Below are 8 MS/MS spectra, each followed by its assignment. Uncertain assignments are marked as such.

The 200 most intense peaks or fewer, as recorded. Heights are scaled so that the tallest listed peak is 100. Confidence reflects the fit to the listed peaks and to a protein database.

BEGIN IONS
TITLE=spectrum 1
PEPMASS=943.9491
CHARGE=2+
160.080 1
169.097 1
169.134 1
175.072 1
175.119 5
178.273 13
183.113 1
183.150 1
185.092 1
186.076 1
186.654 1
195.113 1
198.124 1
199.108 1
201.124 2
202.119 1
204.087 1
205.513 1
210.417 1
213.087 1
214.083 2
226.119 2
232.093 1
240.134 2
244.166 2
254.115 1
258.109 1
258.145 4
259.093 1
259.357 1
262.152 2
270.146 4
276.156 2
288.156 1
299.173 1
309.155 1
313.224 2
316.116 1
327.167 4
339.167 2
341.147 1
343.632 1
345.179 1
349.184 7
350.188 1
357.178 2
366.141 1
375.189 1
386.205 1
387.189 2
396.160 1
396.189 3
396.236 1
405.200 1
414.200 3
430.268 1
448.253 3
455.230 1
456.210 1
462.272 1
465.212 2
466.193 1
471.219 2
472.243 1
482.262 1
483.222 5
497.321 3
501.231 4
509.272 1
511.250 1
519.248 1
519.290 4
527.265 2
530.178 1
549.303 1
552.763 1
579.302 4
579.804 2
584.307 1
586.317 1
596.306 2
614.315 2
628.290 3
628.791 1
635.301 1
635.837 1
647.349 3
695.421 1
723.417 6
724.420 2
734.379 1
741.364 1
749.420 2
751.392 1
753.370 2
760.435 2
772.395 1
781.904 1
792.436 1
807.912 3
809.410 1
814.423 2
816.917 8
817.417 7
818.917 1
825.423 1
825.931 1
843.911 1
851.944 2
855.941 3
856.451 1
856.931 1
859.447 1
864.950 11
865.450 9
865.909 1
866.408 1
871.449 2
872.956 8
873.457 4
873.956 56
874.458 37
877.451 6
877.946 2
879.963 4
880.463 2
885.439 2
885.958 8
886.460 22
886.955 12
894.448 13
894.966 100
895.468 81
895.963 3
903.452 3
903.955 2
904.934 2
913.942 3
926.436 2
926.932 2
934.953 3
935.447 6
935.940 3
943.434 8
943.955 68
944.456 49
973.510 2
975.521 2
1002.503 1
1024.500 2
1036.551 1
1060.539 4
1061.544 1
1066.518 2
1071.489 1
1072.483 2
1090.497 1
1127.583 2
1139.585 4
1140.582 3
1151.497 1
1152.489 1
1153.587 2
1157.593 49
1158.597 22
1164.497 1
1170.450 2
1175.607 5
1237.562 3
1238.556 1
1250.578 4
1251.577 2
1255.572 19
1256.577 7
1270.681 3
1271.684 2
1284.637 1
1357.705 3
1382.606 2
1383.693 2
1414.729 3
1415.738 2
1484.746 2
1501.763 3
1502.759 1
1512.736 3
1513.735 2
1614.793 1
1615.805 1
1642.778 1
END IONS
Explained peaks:
b2	175.072
y1	175.119
internal-SI-H2O	183.113
internal-PS	185.092
internal-SI	201.124
internal-SGS-H2O	214.083
internal-SGS	232.093
internal-ISG-H2O	240.134
internal-ISG	258.145
y2	262.152
b3-H2O	270.146
b3	288.156
internal-QAV	299.173
internal-SISG	345.179
y3	349.184
y3 isotope	350.188
b4-H2O	357.178
b4	375.189
internal-QAVS	386.205
b5-H2O	414.200
y4	448.253
b6-H2O	501.231
y5	519.290
y12-H3PO4^2+	579.302
y12-H3PO4^2+ isotope	579.804
b7-H2O	614.315
y12^2+	628.290
y12^2+ isotope	628.791
y6	647.349
y16-H3PO4^2+	751.392
y7	760.435
b10-H2O	885.439
parent-H3PO4^2+	894.966
parent-H3PO4^2+ isotope	895.468
parent-H3PO4^2+ 2nd isotope	895.963
b10	903.452
parent-H2O^2+	934.953
parent-H2O^2+ isotope	935.447
parent-H2O^2+ 2nd isotope	935.940
parent^2+	943.955
parent^2+ isotope	944.456
y10-H3PO4	973.510
y11-H3PO4	1060.539
y11-H3PO4 isotope	1061.544
y10	1071.489
y10 isotope	1072.483
y12-H3PO4	1157.593
y12-H3PO4 isotope	1158.597
y12-H2O	1237.562
y12-H2O isotope	1238.556
y12	1255.572
y12 isotope	1256.577
y13-H3PO4	1270.681
y13-H3PO4 isotope	1271.684
y14-H3PO4	1357.705
y15-H3PO4	1414.729
y15-H3PO4 isotope	1415.738
y16-H3PO4	1501.763
y16-H3PO4 isotope	1502.759
b18-H3PO4	1614.793
b18-H3PO4 isotope	1615.805
Peptide: SSISGSLPSSGS[Phospho]LQAVSSR
Assignment confidence: 0.95
Precursor neutral mass: 1885.884 Da

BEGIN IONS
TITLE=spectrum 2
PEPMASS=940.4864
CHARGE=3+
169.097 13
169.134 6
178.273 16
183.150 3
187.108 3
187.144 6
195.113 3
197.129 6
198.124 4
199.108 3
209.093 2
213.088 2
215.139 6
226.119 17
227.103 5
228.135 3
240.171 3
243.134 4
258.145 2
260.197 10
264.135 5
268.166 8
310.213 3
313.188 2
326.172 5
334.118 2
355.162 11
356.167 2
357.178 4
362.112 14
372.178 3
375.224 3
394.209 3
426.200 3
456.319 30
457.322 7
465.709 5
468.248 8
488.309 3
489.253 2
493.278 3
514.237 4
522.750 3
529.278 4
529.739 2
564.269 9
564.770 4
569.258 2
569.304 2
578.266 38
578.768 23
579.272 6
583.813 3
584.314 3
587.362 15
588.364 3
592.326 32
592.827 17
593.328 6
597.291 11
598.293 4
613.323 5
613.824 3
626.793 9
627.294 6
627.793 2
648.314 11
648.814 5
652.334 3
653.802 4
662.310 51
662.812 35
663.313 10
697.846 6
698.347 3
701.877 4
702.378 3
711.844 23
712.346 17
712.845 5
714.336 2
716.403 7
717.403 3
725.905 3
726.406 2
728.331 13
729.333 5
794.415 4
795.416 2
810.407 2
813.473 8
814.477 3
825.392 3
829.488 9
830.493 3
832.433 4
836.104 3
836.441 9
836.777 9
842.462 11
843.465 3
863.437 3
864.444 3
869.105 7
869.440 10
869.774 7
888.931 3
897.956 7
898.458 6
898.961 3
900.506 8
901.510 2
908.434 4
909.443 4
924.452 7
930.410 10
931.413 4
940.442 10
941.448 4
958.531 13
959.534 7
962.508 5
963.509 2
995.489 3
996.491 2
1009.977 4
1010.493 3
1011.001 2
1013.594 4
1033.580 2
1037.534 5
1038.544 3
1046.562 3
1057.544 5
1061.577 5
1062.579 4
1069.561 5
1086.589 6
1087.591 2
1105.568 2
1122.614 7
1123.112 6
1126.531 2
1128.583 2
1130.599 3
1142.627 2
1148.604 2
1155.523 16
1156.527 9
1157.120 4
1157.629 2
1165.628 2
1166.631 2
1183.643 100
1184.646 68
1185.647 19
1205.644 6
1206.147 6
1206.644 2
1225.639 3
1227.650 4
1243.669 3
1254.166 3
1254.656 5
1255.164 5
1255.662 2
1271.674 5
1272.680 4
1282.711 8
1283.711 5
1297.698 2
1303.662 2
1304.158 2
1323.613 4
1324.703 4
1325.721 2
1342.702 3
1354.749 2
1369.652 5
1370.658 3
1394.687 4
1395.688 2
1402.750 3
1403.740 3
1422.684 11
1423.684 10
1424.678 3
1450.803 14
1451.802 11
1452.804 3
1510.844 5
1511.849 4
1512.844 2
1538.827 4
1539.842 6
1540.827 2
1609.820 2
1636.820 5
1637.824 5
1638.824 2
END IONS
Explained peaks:
a2	187.144
b2-H2O	197.129
b2	215.139
y2	260.197
internal-PAV	268.166
internal-PVL	310.213
internal-EPQ	355.162
internal-EPQ isotope	356.167
internal-PPS[Phospho]	362.112
internal-ELE	372.178
internal-PQPA	394.209
y4	456.319
y4 isotope	457.322
internal-PQEL	468.248
internal-PQPAV	493.278
internal-PVRSE	569.304
y10-NH3^2+	583.813
y10-NH3^2+ isotope	584.314
y5	587.362
y5 isotope	588.364
y10^2+	592.326
y10^2+ isotope	592.827
y10^2+ 2nd isotope	593.328
internal-PQELE	597.291
internal-PQELE isotope	598.293
internal-PPS[Phospho]PVR	714.336
y6	716.403
y6 isotope	717.403
y13^2+	725.905
y13^2+ isotope	726.406
internal-PQELEM	728.331
internal-PQELEM isotope	729.333
y7	829.488
y7 isotope	830.493
y23^3+	869.105
y23^3+ isotope	869.440
y23^3+ 2nd isotope	869.774
y8	958.531
y8 isotope	959.534
b10-H3PO4	1046.562
y9-NH3	1069.561
y9	1086.589
y9 isotope	1087.591
y20^2+	1122.614
y20^2+ isotope	1123.112
b10-H2O	1126.531
y21-H3PO4^2+	1157.120
y21-H3PO4^2+ isotope	1157.629
y10-H2O	1165.628
y10-H2O isotope	1166.631
y10	1183.643
y10 isotope	1184.646
y10 2nd isotope	1185.647
y22-H3PO4^2+	1205.644
y22-H3PO4^2+ isotope	1206.147
y22-H3PO4^2+ 2nd isotope	1206.644
y23-H3PO4^2+	1254.166
y23-H3PO4^2+ isotope	1254.656
y23-H3PO4^2+ 2nd isotope	1255.164
y23-H3PO4^2+ 3rd isotope	1255.662
b12-H3PO4	1271.674
b12-H3PO4 isotope	1272.680
y11	1282.711
y11 isotope	1283.711
b12	1369.652
b12 isotope	1370.658
y13	1450.803
y13 isotope	1451.802
y13 2nd isotope	1452.804
b15-H3PO4	1538.827
b15-H3PO4 isotope	1539.842
b15-H3PO4 2nd isotope	1540.827
b15	1636.820
b15 isotope	1637.824
b15 2nd isotope	1638.824
Peptide: LTPPS[Phospho]PVRSEPQPAVPQELEMPVLK
Assignment confidence: 0.95
Could also be: LTPPSPVRS[Phospho]EPQPAVPQELEMPVLK (0.05)
The doubt is over which residue is modified.
Precursor neutral mass: 2818.437 Da

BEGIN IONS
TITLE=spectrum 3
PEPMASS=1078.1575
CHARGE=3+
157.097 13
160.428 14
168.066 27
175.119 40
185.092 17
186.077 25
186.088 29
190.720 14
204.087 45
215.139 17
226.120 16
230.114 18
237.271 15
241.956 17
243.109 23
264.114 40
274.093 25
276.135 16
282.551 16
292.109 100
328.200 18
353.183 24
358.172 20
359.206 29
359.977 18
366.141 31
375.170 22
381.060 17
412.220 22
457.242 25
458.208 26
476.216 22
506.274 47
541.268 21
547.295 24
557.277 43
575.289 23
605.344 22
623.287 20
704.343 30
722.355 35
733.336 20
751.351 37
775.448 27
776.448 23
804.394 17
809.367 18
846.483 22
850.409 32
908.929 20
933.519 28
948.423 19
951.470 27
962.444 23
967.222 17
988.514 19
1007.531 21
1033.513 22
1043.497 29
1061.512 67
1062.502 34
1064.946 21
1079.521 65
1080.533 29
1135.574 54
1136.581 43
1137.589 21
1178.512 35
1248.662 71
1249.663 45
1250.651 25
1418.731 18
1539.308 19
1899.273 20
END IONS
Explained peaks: none
Peptide: none found
Precursor neutral mass: 3231.451 Da

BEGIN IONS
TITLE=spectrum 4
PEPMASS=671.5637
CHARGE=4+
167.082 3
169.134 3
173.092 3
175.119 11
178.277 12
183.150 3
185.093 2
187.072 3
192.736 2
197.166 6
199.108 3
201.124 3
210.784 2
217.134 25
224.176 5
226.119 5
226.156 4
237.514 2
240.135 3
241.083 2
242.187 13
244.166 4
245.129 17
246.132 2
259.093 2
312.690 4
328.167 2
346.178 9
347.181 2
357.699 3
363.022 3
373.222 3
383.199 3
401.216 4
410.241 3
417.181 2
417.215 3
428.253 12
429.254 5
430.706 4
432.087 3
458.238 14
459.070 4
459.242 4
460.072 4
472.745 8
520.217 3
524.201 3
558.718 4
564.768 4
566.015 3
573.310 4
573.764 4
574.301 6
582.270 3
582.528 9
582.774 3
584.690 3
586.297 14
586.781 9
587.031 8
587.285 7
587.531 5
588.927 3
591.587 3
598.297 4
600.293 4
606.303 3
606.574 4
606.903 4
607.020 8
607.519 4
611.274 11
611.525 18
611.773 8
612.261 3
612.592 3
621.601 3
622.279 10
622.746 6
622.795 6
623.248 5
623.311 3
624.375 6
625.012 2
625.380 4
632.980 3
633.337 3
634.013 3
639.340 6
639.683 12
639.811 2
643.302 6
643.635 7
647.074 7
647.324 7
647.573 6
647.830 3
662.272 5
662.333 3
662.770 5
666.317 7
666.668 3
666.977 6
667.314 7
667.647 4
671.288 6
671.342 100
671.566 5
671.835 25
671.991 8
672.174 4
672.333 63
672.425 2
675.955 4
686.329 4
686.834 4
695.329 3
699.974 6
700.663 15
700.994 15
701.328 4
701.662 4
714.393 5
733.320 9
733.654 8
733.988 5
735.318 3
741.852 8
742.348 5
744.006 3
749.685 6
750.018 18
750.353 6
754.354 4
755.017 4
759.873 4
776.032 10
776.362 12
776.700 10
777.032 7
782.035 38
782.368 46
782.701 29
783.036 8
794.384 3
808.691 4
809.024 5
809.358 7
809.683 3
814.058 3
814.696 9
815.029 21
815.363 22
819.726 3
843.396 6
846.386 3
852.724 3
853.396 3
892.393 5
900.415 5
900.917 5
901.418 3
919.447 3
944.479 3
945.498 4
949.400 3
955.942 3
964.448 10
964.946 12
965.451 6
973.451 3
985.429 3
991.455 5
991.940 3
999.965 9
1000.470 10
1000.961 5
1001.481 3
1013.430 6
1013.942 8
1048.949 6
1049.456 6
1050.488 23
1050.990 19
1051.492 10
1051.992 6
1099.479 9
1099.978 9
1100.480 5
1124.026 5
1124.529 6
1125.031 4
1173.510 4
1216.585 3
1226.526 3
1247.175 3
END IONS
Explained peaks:
y1	175.119
b2-H2O	224.176
b2	242.187
internal-PFT-H2O	328.167
internal-PFT	346.178
internal-PFT isotope	347.181
y6^2+	357.699
y3-H2O	383.199
y3	401.216
internal-PFTA	417.215
y4	458.238
y4 isotope	459.242
y8^2+	472.745
y10-H3PO4^2+	564.768
y5	586.297
y22^4+	611.274
y22^4+ isotope	611.525
y22^4+ 2nd isotope	611.773
y11-H3PO4^2+	622.279
parent-H3PO4^4+	647.074
parent-H3PO4^4+ isotope	647.324
parent-H3PO4^4+ 2nd isotope	647.573
parent-H3PO4^4+ 3rd isotope	647.830
y11-H2O^2+	662.272
y11-NH3^2+	662.770
parent^4+	671.566
y18^3+	675.955
y12-H3PO4^2+	686.329
y12-H3PO4^2+ isotope	686.834
y6	714.393
y20^3+	733.320
y20^3+ isotope	733.654
y20^3+ 2nd isotope	733.988
y12^2+	735.318
y22^3+	814.696
y22^3+ isotope	815.029
y22^3+ 2nd isotope	815.363
y15-H3PO4^2+	843.396
y15^2+	892.393
y16-H3PO4^2+	900.415
y16-H3PO4^2+ isotope	900.917
y16-H3PO4^2+ 2nd isotope	901.418
y8	944.479
y16^2+	949.400
y18-H3PO4^2+	964.448
y18-H3PO4^2+ isotope	964.946
y18-H3PO4^2+ 2nd isotope	965.451
b18^2+	985.429
y19-H3PO4^2+	999.965
y19-H3PO4^2+ isotope	1000.470
y19-H3PO4^2+ 2nd isotope	1000.961
y18^2+	1013.430
y18^2+ isotope	1013.942
y19^2+	1048.949
y19^2+ isotope	1049.456
y20-H3PO4^2+	1050.488
y20-H3PO4^2+ isotope	1050.990
y20-H3PO4^2+ 2nd isotope	1051.492
y20-H3PO4^2+ 3rd isotope	1051.992
y20^2+	1099.479
y20^2+ isotope	1099.978
y20^2+ 2nd isotope	1100.480
y21-H3PO4^2+	1124.026
y21-H3PO4^2+ isotope	1124.529
y21-H3PO4^2+ 2nd isotope	1125.031
y10	1226.526
Peptide: KLPFTAGANGEQKDS[Phospho]DTEKQGPER
Assignment confidence: 0.95
Precursor neutral mass: 2682.226 Da

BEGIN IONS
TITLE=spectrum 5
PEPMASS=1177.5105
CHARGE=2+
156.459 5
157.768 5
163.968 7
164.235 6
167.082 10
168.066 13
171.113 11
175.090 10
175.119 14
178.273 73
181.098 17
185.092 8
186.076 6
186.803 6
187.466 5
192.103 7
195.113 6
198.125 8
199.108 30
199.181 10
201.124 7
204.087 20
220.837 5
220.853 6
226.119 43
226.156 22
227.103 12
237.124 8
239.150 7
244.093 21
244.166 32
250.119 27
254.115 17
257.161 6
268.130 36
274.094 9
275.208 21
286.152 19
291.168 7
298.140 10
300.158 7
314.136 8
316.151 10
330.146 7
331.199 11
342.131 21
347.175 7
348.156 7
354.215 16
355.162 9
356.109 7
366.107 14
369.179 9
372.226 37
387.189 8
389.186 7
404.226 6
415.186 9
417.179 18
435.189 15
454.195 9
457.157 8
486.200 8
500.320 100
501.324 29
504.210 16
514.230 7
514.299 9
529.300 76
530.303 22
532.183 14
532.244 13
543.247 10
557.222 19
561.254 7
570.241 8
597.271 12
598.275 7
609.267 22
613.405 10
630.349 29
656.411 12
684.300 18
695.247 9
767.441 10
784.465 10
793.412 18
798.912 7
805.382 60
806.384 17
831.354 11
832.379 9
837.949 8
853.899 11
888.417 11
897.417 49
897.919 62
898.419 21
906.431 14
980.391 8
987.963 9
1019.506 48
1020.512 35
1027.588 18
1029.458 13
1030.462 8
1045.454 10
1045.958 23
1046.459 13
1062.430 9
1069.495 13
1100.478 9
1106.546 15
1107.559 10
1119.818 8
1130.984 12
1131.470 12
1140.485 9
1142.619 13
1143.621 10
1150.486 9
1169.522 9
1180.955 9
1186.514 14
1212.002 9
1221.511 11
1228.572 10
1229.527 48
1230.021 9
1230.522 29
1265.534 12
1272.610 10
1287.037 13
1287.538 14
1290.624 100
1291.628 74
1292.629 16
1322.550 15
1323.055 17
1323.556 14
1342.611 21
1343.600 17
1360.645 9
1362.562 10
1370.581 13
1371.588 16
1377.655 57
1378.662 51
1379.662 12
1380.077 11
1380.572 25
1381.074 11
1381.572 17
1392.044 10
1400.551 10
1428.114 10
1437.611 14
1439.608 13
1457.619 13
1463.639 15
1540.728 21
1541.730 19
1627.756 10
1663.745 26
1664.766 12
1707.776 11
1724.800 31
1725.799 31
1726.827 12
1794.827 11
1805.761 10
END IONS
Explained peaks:
y2-H2O	226.156
a2	237.124
y2	244.166
internal-TPT	300.158
internal-SPE	314.136
internal-PSY-H2O	330.146
y3	331.199
internal-PSY	348.156
internal-PTS[Phospho]	366.107
internal-PSSP	369.179
internal-TPTS	387.189
internal-PSYS	435.189
y5	529.300
y5 isotope	530.303
b5-H3PO4	532.244
y6	630.349
y7	793.412
y15-H2O^2+	805.382
y16-H2O^2+	853.899
y17-H3PO4^2+	897.417
y17-H3PO4^2+ isotope	897.919
y17-H3PO4^2+ 2nd isotope	898.419
y9	1019.506
y9 isotope	1020.512
y19^2+	1045.454
y19^2+ isotope	1045.958
y19^2+ 2nd isotope	1046.459
y10	1106.546
y10 isotope	1107.559
y12-H2O	1272.610
y12	1290.624
y12 isotope	1291.628
y12 2nd isotope	1292.629
y13-NH3	1360.645
y13	1377.655
y13 isotope	1378.662
y13 2nd isotope	1379.662
b14-H3PO4	1463.639
y14	1540.728
y14 isotope	1541.730
y15	1627.756
y16-NH3	1707.776
y16	1724.800
y16 isotope	1725.799
y16 2nd isotope	1726.827
Peptide: YTPTS[Phospho]PSYSPSSPEYTPTSPK
Assignment confidence: 0.70
Could also be: YT[Phospho]PTSPSYSPSSPEYTPTSPK (0.15); YTPT[Phospho]SPSYSPSSPEYTPTSPK (0.10)
The doubt is over which residue is modified.
Precursor neutral mass: 2353.006 Da

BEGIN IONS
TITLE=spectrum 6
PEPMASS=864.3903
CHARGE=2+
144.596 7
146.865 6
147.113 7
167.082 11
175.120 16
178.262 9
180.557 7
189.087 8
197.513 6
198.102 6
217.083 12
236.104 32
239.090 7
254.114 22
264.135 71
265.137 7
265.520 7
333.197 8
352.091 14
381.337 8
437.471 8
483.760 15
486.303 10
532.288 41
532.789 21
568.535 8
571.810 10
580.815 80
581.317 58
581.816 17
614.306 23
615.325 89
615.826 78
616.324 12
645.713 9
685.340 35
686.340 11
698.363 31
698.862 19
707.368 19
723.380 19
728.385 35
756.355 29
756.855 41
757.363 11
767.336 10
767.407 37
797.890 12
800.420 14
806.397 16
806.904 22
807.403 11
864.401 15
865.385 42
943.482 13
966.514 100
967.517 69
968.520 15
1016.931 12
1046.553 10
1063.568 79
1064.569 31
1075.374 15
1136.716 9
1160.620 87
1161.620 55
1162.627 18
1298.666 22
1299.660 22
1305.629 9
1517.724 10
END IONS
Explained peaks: none
Peptide: unidentified
Precursor neutral mass: 1726.766 Da

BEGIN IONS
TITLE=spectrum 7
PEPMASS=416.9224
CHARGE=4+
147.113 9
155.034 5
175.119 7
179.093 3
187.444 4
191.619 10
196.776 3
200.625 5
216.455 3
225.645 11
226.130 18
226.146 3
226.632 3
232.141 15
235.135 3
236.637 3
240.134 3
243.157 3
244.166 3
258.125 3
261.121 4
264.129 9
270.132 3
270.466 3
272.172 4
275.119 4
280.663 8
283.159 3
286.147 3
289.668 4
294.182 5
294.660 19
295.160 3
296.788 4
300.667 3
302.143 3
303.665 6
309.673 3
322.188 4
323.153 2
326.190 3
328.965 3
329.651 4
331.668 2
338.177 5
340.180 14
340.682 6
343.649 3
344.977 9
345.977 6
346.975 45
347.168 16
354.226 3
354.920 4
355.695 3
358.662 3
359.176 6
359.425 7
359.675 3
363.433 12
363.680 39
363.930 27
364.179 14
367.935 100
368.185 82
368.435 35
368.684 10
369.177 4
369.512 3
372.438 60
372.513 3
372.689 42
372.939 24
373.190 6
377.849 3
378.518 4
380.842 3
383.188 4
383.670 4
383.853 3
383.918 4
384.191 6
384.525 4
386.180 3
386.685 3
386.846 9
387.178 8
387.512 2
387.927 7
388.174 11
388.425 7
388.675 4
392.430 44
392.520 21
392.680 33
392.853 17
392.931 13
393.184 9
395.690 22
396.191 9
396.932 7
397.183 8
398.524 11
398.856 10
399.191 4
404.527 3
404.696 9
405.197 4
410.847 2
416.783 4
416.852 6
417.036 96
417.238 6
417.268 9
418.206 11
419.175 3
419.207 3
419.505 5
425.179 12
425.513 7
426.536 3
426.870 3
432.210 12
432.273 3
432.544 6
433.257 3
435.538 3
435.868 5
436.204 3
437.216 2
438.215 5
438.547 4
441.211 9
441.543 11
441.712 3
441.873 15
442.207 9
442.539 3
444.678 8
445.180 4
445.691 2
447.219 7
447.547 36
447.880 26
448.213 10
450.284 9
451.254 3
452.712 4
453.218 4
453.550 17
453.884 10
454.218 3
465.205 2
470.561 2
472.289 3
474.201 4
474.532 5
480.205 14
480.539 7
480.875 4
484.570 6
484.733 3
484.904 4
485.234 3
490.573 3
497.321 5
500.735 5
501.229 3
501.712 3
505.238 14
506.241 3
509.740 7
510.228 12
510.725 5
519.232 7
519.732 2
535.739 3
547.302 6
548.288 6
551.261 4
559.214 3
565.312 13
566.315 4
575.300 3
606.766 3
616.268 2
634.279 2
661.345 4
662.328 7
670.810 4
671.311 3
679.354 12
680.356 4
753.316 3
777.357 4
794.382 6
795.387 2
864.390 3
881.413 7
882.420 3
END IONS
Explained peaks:
y1	147.113
b3-H3PO4^2+	191.619
y3^2+	225.645
b2-H3PO4	226.130
y3^2+ isotope	226.146
b4-H3PO4^2+	275.119
y4^2+	283.159
y2	294.182
y5-NH3^2+	331.668
y5^2+	340.180
y5^2+ isotope	340.682
b5-H3PO4^2+	343.649
internal-NDR	386.180
parent-H3PO4^4+	392.430
parent-H3PO4^4+ isotope	392.680
parent-H3PO4^4+ 2nd isotope	392.931
parent-H3PO4^4+ 3rd isotope	393.184
internal-DRF	419.207
y3-H2O	432.273
y3-NH3	433.257
y7^2+	441.211
y7^2+ isotope	441.712
b7-H3PO4^2+	444.678
b7-H3PO4^2+ isotope	445.180
y3	450.284
b3	480.205
y8-H2O^2+	500.735
y8-NH3^2+	501.229
y8^2+	509.740
y4-H2O	547.302
y4-NH3	548.288
b9-H3PO4^2+	559.214
y4	565.312
y4 isotope	566.315
y5-H2O	661.345
y5-NH3	662.328
y5	679.354
y5 isotope	680.356
y6-NH3	777.357
y6	794.382
y6 isotope	795.387
y7-NH3	864.390
y7	881.413
y7 isotope	882.420
Peptide: RS[Phospho]RS[Phospho]HSDNDRFK
Assignment confidence: 0.90
Could also be: RS[Phospho]RSHS[Phospho]DNDRFK (0.05)
The doubt is over which residue is modified.
Precursor neutral mass: 1663.660 Da

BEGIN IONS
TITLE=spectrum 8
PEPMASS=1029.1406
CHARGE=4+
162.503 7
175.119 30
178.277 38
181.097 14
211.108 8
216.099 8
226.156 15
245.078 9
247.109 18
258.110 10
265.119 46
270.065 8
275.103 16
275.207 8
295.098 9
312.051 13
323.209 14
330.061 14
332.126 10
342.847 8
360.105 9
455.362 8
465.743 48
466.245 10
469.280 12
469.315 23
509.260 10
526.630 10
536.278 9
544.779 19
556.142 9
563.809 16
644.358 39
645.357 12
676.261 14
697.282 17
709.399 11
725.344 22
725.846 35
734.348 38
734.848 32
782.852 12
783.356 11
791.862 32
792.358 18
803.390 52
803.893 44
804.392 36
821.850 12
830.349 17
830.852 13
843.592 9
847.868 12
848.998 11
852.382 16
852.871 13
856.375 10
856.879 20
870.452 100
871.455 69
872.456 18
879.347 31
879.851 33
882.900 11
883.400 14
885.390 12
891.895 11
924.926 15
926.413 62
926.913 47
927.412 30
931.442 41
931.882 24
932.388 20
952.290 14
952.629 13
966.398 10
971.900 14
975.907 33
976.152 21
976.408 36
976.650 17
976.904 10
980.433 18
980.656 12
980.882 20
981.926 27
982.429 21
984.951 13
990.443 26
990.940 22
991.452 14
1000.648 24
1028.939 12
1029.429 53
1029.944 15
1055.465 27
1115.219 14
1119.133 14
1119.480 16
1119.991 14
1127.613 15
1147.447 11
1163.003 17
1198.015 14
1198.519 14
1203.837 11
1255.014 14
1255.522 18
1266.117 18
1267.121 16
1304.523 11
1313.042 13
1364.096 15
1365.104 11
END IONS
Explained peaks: none
Peptide: unidentified
Precursor neutral mass: 4112.533 Da

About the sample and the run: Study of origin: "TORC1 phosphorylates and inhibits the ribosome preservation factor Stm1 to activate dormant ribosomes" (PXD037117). The study covers Saccharomyces cerevisiae and Homo sapiens. The instrument in this experiment was Orbitrap Fusion Lumos.